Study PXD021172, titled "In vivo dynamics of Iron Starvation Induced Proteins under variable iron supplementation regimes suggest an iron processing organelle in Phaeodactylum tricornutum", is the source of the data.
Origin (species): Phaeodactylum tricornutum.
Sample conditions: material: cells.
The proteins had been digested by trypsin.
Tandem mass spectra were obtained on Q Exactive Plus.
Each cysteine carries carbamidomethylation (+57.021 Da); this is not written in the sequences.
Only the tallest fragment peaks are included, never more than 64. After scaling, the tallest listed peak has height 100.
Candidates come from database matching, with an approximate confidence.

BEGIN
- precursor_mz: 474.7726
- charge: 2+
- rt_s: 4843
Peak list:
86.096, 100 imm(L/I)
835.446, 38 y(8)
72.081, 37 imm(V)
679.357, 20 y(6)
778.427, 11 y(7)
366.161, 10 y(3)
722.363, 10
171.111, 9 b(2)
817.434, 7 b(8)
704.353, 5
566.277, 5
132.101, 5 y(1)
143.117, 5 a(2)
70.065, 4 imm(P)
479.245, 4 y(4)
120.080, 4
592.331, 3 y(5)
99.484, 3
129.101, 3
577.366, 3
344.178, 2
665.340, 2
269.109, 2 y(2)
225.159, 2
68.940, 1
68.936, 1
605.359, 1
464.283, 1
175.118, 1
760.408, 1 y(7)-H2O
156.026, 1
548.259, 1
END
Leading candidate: LGVSILPDL with a sodium ion in place of a proton (+21.982 Da) (unlocalised)
Certainty: probable, 90%
Alternative assignments: nothing close
Taxon: Phaeodactylum tricornutum